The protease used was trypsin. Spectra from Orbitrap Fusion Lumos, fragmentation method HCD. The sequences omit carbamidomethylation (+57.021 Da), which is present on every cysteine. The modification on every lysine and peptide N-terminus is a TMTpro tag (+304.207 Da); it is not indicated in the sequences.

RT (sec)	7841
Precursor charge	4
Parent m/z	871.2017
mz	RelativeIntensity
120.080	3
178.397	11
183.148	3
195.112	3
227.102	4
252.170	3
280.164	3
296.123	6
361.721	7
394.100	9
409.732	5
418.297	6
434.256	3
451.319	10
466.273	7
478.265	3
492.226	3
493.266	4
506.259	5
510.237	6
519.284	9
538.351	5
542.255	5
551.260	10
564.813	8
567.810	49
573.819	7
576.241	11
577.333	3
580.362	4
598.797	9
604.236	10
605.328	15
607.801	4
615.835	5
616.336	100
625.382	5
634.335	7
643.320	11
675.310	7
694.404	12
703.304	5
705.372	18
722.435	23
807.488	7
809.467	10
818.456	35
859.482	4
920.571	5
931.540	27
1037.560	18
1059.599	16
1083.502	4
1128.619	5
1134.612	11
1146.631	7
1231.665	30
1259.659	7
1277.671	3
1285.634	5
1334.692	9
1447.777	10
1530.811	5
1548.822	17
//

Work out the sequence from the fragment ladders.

Charge 4+ and m/z 871.2017 put the neutral mass of the precursor at 3480.778 Da.

Start at 19.018 (water plus a proton) and follow the y series from the C-terminus:
y1 451.319: +432.301 = K(+304.21)
y2 538.351: +87.032 = S
y3 625.382: +87.031 = S
y4 722.435: +97.053 = P
y5 809.467: +87.032 = S
y7 1037.560: +228.093 = possibly D + L/I, or E + V, or M + P, or N + N (order not shown)
y8 1134.612: +97.052 = P
y9 1231.665: +97.053 = P
Delta mass, final y ion to intact peptide (MH+): 2250.12 = residues left unassigned

The b ladder begins at 1.007 (a proton) and is read from the N-terminus:
b1 434.256: +433.249 = E with the terminal +304.21
b3 634.335: +200.079 = possibly A + E (order not shown)
b4 705.372: +71.037 = A
b5 818.456: +113.084 = L/I
b6 931.540: +113.084 = L/I
b7 1059.599: +128.059 = Q
b8 1146.631: +87.032 = S
b9 1277.671: +131.040 = M
b10 1334.692: +57.021 = G
b11 1447.777: +113.085 = L/I
b12 1548.822: +101.045 = T

Joining the ladders at b 1548.822 and y 1231.665: 702.31 = residues left unassigned

What the steps support is E[gap 200.079]ALLQSMGLT[gap 702.31]PP[gap 228.093]SPSSK; they leave the rest open. L stands for leucine or isoleucine, which have the same mass.

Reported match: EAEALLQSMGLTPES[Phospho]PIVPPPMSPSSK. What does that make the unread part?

200.079: AE, 200.080 by calculation
702.31: PES[Phospho]PIV, 702.299 by calculation
228.093: PM, 228.093 by calculation
Its calculated mass is 3480.778 Da, and the precursor gives 3480.778.

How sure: high, 95%
Fragment ions: 195.112 internal PP | 227.102 internal PE | 361.721 y4++ | 394.100 internal PES[Phospho] | 434.256 b1 | 451.319 y1 | 510.237 internal PPPMS | 519.284 y7++ | 538.351 y2 | 567.810 y8++ | 604.236 internal PES[Phospho]PI | 616.336 y9++ | 625.382 y3 | 634.335 b3 | 703.304 internal PES[Phospho]PIV | 705.372 b4 | 722.435 y4 | 809.467 y5 | 818.456 b5 | 931.540 b6 | 1037.560 y7 | 1059.599 b7 | 1128.619 b8-H2O | 1134.612 y8 | 1146.631 b8 | 1231.665 y9 | 1259.659 b9-H2O | 1277.671 b9 | 1334.692 b10 | 1447.777 b11 | 1530.811 b12-H2O | 1548.822 b12